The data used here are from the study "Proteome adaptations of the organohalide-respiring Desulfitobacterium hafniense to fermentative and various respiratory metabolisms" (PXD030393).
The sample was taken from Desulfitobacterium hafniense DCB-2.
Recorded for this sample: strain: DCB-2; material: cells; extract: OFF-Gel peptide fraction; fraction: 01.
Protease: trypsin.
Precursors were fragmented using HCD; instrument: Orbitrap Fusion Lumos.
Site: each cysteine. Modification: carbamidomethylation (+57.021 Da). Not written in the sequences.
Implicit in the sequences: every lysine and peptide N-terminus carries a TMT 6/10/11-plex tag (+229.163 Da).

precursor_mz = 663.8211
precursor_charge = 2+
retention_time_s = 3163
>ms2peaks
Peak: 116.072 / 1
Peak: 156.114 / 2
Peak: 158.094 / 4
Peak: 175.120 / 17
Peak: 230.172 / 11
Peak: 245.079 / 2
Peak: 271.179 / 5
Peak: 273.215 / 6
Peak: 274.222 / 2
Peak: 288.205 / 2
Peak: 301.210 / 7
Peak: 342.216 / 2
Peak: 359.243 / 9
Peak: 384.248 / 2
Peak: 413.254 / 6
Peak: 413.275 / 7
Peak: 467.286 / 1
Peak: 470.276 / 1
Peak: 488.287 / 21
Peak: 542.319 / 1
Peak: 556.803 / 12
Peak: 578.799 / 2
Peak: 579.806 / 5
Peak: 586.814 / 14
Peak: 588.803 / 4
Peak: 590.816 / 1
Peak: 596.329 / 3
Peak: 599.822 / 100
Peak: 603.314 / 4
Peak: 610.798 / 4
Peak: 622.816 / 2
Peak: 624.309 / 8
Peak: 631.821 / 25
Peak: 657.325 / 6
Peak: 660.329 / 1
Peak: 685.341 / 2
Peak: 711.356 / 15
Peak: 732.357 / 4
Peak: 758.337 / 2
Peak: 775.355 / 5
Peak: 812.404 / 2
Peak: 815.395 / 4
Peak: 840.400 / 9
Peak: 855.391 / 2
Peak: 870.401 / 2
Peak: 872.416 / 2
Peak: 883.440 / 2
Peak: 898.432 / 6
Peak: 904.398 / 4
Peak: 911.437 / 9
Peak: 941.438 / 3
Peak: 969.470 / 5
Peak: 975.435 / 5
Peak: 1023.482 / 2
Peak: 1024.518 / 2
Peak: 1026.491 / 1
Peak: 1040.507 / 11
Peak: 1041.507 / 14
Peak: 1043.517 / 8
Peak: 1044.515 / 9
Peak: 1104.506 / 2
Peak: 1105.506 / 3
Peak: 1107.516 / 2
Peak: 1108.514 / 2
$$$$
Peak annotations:
y(1)-NH3+	158.094
y(1)+	175.120
whole tag	230.172
y(2)-NH3+	271.179
a(1)+	273.215
y(2)+	288.205
b(1)+	301.210
y(3)-NH3+	342.216
y(3)+	359.243
b(2)-CH4SO+	384.248
y(4)-H2O+	470.276
y(4)+	488.287
y(5)+	603.314
prec-CH4SO++	631.821
b(4)-CH4SO+	660.329
y(6)+	732.357
b(5)-CH4SO+	775.355
y(7)-CH4SO+	815.395
b(6)-CH4SO+	904.398
b(7)-CH4SO+	975.435
Candidates, best first:
1. AM[+15.9949]M[+15.9949]EDEALR (firm)
Mods: oxidation on M2 and oxidation on M3; Elemental formula: C50[13C]4H92N13[15N]O20S2; Error: +8.9 ppm; Bond coverage: 7 of 8; Protein match: Alanine dehydrogenase (Dhaf_2068, B8FRW7); Protein positions: 333-341; Precursor neutral mass: 1325.628 Da; Order not fixed by the main ion series: none